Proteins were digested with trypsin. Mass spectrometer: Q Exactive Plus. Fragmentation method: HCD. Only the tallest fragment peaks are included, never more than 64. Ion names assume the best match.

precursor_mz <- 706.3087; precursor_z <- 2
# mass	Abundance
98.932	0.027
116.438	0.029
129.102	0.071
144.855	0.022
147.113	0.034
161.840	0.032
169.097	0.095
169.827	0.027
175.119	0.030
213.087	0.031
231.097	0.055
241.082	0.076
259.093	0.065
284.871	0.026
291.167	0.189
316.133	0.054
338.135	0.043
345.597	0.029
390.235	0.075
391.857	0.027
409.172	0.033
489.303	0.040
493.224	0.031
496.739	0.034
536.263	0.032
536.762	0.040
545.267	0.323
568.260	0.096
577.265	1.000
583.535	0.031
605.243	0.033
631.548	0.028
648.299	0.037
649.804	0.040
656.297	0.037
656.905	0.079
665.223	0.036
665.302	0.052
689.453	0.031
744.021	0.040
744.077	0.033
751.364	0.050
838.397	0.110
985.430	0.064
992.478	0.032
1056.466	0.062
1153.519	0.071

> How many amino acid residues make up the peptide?
Its length is 13 residues.

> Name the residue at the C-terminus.
Lysine (K).

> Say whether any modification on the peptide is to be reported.
Yes, it has oxidation on M5 and oxidation on M7.

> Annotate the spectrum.
577.265 [y11^2], 545.267 [y11-CH4SO^2], 291.167 [y3], 838.397 [y8], 568.260 [y11-H2O^2], 169.097 [internal-PA], 241.082 [b2-H2O], 390.235 [y4], 129.102 [y1-H2O], 1153.519 [y11], 259.093 [b2], 985.430 [y9], 1056.466 [y10], 231.097 [a2], 316.133 [internal-PAM[Oxidation]], 751.364 [y7], 338.135 [b3-H2O], 489.303 [y5], 665.223 [internal-PAM[Oxidation]SM[Oxidation]D], 147.113 [y1], 409.172 [b4-H2O], 493.224 [y9^2]

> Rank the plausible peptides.
- EEPAM[Oxidation]SM[Oxidation]DVVGSK: 99%

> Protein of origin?
Coatomer subunit beta' (beta'COP, O62621), residues 302 to 314.

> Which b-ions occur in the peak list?
b2.

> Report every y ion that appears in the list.
y1, y3, y4, y5, y7, y8, y9, y10 and y11.